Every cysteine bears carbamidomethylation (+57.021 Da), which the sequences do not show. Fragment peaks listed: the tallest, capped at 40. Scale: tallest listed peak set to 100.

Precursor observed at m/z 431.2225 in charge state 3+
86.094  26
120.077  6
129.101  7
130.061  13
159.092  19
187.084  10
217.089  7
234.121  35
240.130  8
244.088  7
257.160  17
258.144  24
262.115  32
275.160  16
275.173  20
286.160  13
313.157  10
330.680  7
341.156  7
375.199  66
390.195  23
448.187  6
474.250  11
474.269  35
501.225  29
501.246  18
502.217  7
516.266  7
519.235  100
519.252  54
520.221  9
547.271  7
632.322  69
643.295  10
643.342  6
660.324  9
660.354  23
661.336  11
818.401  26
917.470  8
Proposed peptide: NFIVWLEDQK (confidence 99%)
Mods: none
Elemental formula: C61H90N14O17
Mass error: -11.7 ppm
Intensity explained: 70%
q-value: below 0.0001
Protein match: RNA transcription, translation and transport factor protein (RTRAF, Q9Y224)
Protein positions: 27-36
Neutral mass: 1290.646 Da
Ion assignments: 275.173 -> y2, 390.195 -> y3, 519.235 -> y4, 632.322 -> y5, 818.401 -> y6, 917.470 -> y7, 262.115 -> b2, 375.199 -> b3, 474.269 -> b4, 660.354 -> b5, 129.101 -> y1-H2O, 257.160 -> y2-H2O, 258.144 -> y2-NH3, 501.225 -> y4-H2O, 502.217 -> y4-NH3, 234.121 -> a2, 86.094 -> Imm-L/I, 120.077 -> Imm-F, 159.092 -> Imm-W

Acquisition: Material from Homo sapiens was analysed. Sample details: strain: 201B7 induced pluripotent stem cell line (passage 32); material: cell lysate tryptic digest. The proteins had been digested by trypsin. What were the spectra measured on? TripleTOF 5600.